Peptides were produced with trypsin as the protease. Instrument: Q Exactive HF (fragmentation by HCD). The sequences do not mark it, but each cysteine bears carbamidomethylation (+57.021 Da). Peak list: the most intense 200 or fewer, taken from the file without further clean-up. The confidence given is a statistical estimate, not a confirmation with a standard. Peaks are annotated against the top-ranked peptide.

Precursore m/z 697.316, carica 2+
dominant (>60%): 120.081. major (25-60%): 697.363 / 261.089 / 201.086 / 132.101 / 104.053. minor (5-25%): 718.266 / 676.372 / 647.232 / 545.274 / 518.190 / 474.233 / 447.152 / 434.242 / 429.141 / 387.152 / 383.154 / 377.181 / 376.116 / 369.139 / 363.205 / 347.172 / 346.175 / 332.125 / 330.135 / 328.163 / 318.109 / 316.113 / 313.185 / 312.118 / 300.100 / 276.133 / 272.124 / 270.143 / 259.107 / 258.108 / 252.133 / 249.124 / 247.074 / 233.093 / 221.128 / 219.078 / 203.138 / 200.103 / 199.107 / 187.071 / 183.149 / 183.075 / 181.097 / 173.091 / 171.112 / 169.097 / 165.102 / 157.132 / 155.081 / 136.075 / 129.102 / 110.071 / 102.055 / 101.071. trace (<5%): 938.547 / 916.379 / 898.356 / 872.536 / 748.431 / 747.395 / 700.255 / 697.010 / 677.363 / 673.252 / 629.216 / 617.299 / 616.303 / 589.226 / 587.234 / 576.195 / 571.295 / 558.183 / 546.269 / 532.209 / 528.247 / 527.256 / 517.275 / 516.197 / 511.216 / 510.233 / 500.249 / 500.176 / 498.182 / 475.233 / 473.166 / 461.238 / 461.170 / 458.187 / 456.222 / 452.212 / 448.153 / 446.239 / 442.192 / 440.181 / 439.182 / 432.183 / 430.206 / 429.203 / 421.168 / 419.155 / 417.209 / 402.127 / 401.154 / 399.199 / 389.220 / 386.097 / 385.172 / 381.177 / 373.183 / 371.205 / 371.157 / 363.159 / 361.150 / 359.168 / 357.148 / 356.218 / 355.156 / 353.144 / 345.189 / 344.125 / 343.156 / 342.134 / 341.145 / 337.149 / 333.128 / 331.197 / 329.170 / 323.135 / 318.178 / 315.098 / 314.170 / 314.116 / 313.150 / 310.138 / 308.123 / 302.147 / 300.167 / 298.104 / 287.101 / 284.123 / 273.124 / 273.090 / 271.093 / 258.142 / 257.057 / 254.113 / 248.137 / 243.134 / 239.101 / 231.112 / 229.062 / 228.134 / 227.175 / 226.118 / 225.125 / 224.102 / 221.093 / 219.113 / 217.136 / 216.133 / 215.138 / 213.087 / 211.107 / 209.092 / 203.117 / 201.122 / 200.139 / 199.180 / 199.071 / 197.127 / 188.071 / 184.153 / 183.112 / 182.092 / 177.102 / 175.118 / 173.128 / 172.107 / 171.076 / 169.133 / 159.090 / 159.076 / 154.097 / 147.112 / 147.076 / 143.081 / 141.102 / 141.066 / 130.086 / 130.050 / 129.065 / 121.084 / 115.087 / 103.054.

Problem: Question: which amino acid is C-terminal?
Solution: Leucine or isoleucine, symbol L/I.

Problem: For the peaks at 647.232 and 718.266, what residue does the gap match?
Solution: Here the gap is 71.034, a match for alanine (A) with its residue mass of 71.037.

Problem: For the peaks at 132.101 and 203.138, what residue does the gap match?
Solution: The gap is 71.037, which matches alanine (A), residue mass 71.037.

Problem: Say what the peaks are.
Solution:
120.081 F immonium
104.053 M immonium
132.101 y1
474.233 PTFQ internal
203.138 y2
101.071 Q immonium
332.125 MEA internal
328.163 PTF-H2O internal
447.152 b4
545.274 PTFQA internal
313.185 y3-H2O
272.124 AEA internal
376.116 DME internal
187.071 b2
270.143 APT internal
346.175 PTF internal
102.055 E immonium
347.172 FQA internal
647.232 b6
318.109 b3
518.190 b5
718.266 b7
252.133 APT-H2O internal
300.100 b3-H2O
429.141 b4-H2O
377.181 TFQ internal
121.084 F immonium iso1
417.209 APTF internal
461.238 y4-NH3
159.076 a2
747.395 y7
331.197 y3
254.113 AEA-H2O internal
475.233 PTFQ internal iso1
700.255 b7-H2O
419.155 a4
500.176 b5-H2O
314.170 y3-NH3
359.168 TFQ-H2O internal
461.170 MEAE internal
629.216 b6-H2O
448.153 b4 iso1
898.356 b9-H2O
314.116 MEA-H2O internal
329.170 PTF-H2O internal iso1
333.128 MEA internal iso1

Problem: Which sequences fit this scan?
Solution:
1) ADMEAEAPTFQAL: 99%

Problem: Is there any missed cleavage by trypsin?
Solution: Zero.

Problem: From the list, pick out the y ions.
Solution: y1, y2, y3 and y7.

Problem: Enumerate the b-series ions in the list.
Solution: b2, b3, b4, b5, b6 and b7.

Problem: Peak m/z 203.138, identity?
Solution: That peak, m/z 203.138, is y2: the last 2 residues (AL), charge 1+.